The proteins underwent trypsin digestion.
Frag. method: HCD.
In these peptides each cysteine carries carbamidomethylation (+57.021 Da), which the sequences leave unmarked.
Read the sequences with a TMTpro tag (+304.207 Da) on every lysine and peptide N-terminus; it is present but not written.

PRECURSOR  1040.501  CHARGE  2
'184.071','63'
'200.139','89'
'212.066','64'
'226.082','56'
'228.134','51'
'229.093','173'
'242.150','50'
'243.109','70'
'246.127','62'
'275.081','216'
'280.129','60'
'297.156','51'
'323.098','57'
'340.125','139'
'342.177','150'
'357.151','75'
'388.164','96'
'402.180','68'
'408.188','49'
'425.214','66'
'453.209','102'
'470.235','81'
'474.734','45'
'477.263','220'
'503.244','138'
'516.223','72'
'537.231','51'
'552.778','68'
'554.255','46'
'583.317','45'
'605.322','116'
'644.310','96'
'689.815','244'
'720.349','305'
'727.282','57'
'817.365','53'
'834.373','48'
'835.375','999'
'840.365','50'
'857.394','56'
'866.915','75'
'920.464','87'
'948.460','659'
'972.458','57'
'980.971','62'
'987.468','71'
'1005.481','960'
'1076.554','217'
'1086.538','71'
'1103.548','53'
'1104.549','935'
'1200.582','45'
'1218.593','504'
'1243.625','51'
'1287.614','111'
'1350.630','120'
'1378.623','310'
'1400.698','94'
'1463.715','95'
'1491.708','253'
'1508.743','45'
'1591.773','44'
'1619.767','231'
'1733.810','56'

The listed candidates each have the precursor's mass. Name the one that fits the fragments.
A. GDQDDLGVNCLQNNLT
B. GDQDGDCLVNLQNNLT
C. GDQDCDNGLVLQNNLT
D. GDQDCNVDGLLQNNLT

It's A: GDQDDLGVNCLQNNLT.

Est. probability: 99%
Interpreted peaks:
200.139,NL-28 internal
228.134,NL internal
229.093,NN internal
242.150,LQ internal
243.109,QN internal
275.081,NC internal
342.177,NNL internal
357.151,QNN internal
388.164,NCL internal
402.180,CLQ internal
470.235,LQNN internal
477.263,b2
516.223,NCLQ internal
605.322,b3
720.349,b4
817.365,b5-18
835.375,b5
920.464,a6
948.460,b6
987.468,b7-18
1005.481,b7
1076.554,a8
1086.538,b8-18
1104.549,b8
1200.582,b9-18
1218.593,b9
1350.630,a10
1378.623,b10
1463.715,a11
1491.708,b11
1591.773,a12
1619.767,b12
1733.810,b13